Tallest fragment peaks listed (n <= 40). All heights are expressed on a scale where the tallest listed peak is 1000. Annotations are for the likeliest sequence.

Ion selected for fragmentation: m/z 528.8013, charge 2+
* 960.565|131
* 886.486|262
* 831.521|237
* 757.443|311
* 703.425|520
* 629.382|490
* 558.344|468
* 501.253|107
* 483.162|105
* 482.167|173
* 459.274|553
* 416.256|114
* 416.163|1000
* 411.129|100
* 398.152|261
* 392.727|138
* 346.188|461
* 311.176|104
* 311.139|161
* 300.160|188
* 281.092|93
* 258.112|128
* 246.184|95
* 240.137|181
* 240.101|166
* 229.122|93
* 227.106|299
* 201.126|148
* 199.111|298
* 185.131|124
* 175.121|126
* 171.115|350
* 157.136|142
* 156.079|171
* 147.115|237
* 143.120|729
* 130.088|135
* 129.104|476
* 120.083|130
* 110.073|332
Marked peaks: 175.121: y(1) +R; 346.188: y(3) +GN; 459.274: y(4) +I; 558.344: y(5) +V; 629.382: y(6) +A; 757.443: y(7) +Q; 886.486: y(8) +E; 171.115: b(2) +GI; 300.160: b(3) +E; 143.120: a(2)
Match: GIEQAVIGNR [99%]
Modified residues: none
Chemical formula: C44H77N15O15
Matched intensity: 38%
Cleavages seen: 7 of 9
Precursor neutral mass: 1055.588 Da
Order taken from the database: G1-I2, G8-N9

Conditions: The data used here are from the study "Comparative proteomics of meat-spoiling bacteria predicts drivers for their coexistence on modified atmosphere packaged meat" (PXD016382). Digest: trypsin. Fragment spectra were generated by HCD and measured on Q Exactive HF-X.